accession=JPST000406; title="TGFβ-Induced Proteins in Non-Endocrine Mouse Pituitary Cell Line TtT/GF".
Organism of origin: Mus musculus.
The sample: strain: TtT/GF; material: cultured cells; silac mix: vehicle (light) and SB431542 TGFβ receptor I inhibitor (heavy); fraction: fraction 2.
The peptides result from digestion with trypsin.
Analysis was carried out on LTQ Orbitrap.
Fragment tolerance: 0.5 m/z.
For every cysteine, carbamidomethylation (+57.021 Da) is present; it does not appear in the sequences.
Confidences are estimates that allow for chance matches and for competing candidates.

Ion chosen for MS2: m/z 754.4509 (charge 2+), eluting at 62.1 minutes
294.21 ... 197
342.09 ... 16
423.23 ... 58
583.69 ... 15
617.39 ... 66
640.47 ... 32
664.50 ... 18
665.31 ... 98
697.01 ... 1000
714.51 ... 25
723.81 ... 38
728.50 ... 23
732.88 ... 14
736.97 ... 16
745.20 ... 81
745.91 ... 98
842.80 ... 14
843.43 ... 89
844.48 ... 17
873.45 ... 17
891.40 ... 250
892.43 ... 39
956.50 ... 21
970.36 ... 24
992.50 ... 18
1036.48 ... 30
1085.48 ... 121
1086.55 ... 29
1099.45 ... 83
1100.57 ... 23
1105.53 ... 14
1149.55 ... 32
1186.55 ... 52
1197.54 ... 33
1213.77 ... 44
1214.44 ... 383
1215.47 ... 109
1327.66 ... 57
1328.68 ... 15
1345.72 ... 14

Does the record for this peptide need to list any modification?
Yes, a heavy SILAC label on R5 and a heavy SILAC label on R12.

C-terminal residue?
Arginine (R)

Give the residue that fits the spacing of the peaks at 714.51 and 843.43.
gap=128.92; residue=glutamate (E); residue mass=129.04

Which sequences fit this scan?
DILLR[+6.0201]PELEELR[+6.0201] (0.99)

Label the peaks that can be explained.
294.21 y2, 342.09 b3, 423.23 y3, 617.39 b5, 640.47 y10++, 665.31 y5, 697.01 y11++, 714.51 b6, 745.20 prec-H2O++, 843.43 b7, 844.48 b7 13C, 873.45 y7-H2O, 891.40 y7, 892.43 y7 13C, 956.50 b8, 1036.48 y8-NH3, 1085.48 b9, 1086.55 b9 13C, 1149.55 y9-NH3, 1186.55 a10, 1197.54 b10-NH3, 1214.44 b10, 1215.47 b10 13C, 1327.66 b11, 1328.68 b11 13C

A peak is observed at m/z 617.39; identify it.
m/z 617.39 is labelled b5, which refers to the first 5 residues (DILLR), charge 1+.